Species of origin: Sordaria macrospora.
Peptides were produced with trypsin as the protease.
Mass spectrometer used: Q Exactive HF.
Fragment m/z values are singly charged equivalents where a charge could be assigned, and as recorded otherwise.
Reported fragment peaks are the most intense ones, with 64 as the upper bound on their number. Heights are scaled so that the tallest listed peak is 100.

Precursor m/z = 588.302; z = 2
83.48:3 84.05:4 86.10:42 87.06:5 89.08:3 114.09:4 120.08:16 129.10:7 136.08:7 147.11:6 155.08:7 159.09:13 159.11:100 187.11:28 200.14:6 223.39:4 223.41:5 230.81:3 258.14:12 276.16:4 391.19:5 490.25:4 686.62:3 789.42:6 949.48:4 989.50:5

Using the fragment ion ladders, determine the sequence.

Precursor m/z = 588.302, charge = 2+, neutral mass = 1174.589 Da.

From the C-terminus, the y series, with water plus one proton (19.018) as its origin:
y1 147.11: +128.09 = K
y2 276.16: +129.05 = E
y3 391.19: +115.03 = D
y4 490.25: +99.06 = V
y6 789.42: +299.17 = a gap (could be L/I + W, in either order)
y8 989.50: +200.08 = a gap (could be A + E, in either order)
Final y -> MH+: 186.10 = a gap (could be W, or S + V, in either order)

b-ion ladder, read starting at the N-terminus, from a single proton (1.007):
b2 187.11: +186.10 = a gap (could be S + V, in either order)
b3 258.14: +71.03 = A

Between the cleavages of b 258.14 and y 789.42, by the precursor mass: 129.04 = E

Reading, N- to C-terminus: {186.10}AE{299.17}VDEK (unresolved stretches are given as masses).

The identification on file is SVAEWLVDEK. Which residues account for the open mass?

SV weighs 186.100, for the gap of 186.10.
WL weighs 299.163, for the gap of 299.17.
The whole peptide comes to 1174.587 Da, against 1174.589 measured.

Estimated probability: 0.99
Identified fragments: 84.05 imm. E-H2O, 86.10 imm. L/I, 129.10 y1-H2O, 147.11 y1, 159.09 imm. W, 159.11 a2, 187.11 b2, 258.14 b3, 276.16 y2, 391.19 y3, 490.25 y4, 789.42 y6, 989.50 y8